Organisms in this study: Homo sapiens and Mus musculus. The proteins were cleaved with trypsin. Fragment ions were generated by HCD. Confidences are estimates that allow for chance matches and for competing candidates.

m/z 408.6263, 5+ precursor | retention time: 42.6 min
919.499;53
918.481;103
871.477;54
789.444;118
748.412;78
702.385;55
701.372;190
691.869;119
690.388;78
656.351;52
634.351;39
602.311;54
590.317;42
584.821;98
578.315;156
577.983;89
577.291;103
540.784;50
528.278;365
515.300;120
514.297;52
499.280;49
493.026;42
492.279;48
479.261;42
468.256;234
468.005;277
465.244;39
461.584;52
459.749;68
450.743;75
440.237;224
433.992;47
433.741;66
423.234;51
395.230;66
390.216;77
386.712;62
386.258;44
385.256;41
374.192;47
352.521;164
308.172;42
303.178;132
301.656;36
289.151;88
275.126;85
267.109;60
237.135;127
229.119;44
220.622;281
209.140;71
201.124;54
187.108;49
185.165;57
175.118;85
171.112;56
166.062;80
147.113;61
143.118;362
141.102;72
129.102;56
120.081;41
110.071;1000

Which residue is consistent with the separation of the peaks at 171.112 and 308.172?
The spacing of 137.060 matches histidine (H), whose residue mass is 137.059.

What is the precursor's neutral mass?
2038.095 Da, calculated as (m/z − 1.00728) × 5.

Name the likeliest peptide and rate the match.
AVHHVLDVIHEVLHHQR
ID confidence: 0.99

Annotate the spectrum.
175.118 (y1) | 303.178 (y2) | 440.237 (y3) | 220.622 (y3++) | 577.291 (y4) | 289.151 (y4++) | 690.388 (y5) | 789.444 (y6) | 395.230 (y6++) | 918.481 (y7) | 459.749 (y7++) | 528.278 (y8++) | 352.521 (y8+++) | 584.821 (y9++) | 390.216 (y9+++) | 634.351 (y10++) | 423.234 (y10+++) | 691.869 (y11++) | 461.584 (y11+++) | 748.412 (y12++) | 499.280 (y12+++) | 577.983 (y14+++) | 171.112 (b2) | 308.172 (b3) | 386.712 (b7++) | 871.477 (b8) | 450.743 (y7-H2O++) | 143.118 (a2) | 201.124 (int(LD-CO)) | 209.140 (int(VH-CO)) | 229.119 (int(LD)) | 237.135 (int(VH)) | 267.109 (int(HE)) | 275.126 (int(HH)) | 374.192 (int(VHH)) | 465.244 (int(HVLD)) | 479.261 (int(VIHE)) | 110.071 (imm(H)) | 578.315 (y14+++ M+1)

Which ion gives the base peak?
The ion imm(H) gives the peak at m/z 110.071; it corresponds to the immonium ion of histidine.

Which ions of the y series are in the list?
y1, y2, y3, y4, y5, y6, y7, y8, y9, y10, y11, y12 and y14.

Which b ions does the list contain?
b2, b3, b7 and b8.

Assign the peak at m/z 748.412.
Ion: y12++. m/z: 748.412. Corresponds to the last 12 residues (LDVIHEVLHHQR), charge 2+.